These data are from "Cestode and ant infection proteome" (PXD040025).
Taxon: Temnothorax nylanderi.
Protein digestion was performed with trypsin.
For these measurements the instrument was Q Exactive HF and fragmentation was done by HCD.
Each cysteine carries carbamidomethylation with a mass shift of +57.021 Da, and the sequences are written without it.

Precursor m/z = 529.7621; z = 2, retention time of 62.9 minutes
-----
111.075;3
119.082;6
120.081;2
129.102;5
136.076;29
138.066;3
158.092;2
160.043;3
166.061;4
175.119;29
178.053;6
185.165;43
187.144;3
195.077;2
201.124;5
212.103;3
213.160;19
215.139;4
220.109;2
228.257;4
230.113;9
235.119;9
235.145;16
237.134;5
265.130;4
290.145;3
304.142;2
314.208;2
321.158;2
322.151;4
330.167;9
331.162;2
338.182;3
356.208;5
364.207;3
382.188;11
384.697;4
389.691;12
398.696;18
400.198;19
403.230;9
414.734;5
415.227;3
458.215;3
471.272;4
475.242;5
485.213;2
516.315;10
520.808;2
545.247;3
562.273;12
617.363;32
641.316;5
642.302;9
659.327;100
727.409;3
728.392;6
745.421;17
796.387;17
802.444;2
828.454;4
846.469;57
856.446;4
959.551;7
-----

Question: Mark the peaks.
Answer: [(136.076, "imm Y"), (158.092, "y1-NH3"), (175.119, "y1"), (235.119, "internal-HP"), (235.145, "a2"), (237.134, "internal-VH"), (304.142, "internal-HPS-H2O"), (321.158, "y2-NH3"), (322.151, "internal-HPS"), (330.167, "y5^2"), (338.182, "y2"), (382.188, "b3-H2O"), (389.691, "y6-H2O^2"), (398.696, "y6^2"), (400.198, "b3"), (458.215, "y3-NH3"), (475.242, "y3"), (485.213, "internal-PSHY"), (545.247, "y4-NH3"), (562.273, "y4"), (641.316, "y5-H2O"), (642.302, "y5-NH3"), (659.327, "y5"), (796.387, "y6")]

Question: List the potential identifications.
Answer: YVHPSHYR
Confidence in the match: 99%
Alternatives: none found